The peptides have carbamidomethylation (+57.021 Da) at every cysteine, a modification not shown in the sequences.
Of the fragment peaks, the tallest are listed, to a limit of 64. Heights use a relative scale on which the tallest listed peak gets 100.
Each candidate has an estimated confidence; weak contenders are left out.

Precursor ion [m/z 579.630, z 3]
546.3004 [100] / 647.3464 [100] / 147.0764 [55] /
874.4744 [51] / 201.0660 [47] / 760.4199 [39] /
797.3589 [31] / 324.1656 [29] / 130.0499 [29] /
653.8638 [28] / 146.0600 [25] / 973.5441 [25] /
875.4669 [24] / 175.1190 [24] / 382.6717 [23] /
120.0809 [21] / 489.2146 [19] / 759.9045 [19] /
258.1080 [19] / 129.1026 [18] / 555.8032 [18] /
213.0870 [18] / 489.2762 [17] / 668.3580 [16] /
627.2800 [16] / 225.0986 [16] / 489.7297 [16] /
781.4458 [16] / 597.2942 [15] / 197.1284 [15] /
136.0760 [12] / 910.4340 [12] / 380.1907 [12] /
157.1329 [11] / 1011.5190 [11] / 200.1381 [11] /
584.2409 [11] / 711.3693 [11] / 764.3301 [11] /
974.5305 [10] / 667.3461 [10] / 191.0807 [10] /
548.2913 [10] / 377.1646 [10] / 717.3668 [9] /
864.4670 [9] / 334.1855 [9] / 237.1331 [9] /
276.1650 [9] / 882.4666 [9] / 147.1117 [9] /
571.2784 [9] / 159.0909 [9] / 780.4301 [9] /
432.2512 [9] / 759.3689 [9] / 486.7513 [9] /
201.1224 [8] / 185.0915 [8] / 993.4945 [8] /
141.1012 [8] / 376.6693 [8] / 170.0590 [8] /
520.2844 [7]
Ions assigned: 175.1190 [y1+ +R], 276.1650 [y2+ +T], 432.2512 [y4+ +GV], 489.2762 [y5+ +G], 546.3004 [y6+ +G], 647.3464 [y7+ +T], 760.4199 [y8+ +I], 874.4744 [y9+ +N], 973.5441 [y10+ +V], 555.8032 [y11++ +H], 653.8638 [y13++ +PV], 711.3693 [y14++ +D], 759.9045 [y15++ +P], 627.2800 [b5+], 764.3301 [b6+ +H], 382.6717 [b6++], 191.0807 [a1+], 185.0915 [PD-CO internal], 197.1284 [PV internal], 201.1224 [VT internal], 213.0870 [PD internal], 237.1331 [VH internal], 334.1855 [PVH internal], 159.0909 [imm W]
Candidate: W(diox)PDPVHVNITGGGVTR - 90%
PTMs: dioxidation on W1 | Calculated mass: 1735.8642 Da | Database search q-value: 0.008 | Neutral mass: 1735.868 Da

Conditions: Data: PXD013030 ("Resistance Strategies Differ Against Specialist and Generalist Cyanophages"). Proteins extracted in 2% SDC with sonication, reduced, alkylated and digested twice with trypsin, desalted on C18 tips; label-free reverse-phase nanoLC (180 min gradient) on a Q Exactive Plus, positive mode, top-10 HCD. The sample: organism: Synechococcus; treatment: cyanophage infection. The protease used was trypsin. The peptide ions were fragmented by HCD.